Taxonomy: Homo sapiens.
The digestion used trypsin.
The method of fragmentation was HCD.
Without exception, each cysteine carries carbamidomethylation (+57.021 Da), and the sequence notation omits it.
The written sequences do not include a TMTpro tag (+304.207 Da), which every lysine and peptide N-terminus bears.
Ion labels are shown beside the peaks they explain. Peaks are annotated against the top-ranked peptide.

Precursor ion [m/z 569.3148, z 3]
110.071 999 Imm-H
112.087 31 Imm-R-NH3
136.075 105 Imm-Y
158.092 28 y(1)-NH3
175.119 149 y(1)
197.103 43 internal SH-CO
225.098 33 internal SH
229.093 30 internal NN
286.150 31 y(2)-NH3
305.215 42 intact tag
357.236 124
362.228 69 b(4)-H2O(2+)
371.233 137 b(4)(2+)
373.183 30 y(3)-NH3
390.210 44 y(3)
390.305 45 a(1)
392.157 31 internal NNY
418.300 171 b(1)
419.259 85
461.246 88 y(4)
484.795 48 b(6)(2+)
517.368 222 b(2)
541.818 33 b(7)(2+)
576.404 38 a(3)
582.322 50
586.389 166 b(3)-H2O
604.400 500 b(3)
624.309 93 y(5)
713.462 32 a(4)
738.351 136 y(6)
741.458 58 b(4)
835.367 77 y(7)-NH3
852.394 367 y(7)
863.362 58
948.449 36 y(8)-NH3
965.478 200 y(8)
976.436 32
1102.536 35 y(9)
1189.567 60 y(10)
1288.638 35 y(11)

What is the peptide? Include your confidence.
1. LVSHLNNYASQR: 99%